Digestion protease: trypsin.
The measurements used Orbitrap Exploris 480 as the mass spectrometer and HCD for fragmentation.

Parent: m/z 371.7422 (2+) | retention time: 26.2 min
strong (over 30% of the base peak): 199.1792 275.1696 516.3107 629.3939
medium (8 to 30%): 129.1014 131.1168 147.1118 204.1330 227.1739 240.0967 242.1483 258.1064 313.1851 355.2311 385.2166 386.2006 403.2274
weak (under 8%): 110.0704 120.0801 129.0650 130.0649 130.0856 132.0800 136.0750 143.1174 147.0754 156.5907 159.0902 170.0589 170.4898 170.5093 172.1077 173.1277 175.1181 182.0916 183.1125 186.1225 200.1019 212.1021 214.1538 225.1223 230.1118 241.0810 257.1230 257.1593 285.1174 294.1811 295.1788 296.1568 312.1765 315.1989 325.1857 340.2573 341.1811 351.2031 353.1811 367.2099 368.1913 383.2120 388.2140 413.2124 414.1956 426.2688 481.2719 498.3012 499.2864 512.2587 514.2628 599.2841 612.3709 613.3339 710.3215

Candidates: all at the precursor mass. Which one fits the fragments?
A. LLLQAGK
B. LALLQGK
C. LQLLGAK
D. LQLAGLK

A
Compare the matched b and y ions: 9 for A, 4 for B, 6 for C and 6 for D.

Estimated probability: 99%
Fragment matches:
147.11 → y1
204.13 → y2
275.17 → y3
403.23 → y4
516.31 → y5
629.39 → y6
315.20 → y6^2+
227.17 → b2
340.26 → b3
129.10 → y1-H2O
130.09 → y1-NH3
186.12 → y2-H2O
257.16 → y3-H2O
385.22 → y4-H2O
386.20 → y4-NH3
499.29 → y5-NH3
612.37 → y6-NH3
199.18 → a2
129.07 → int. AG
172.11 → int. QA-CO
200.10 → int. QA
214.15 → int. LQ-CO
242.15 → int. LQ
257.12 → int. QAG
313.19 → int. LQA
355.23 → int. LLQ
426.27 → int. LLQA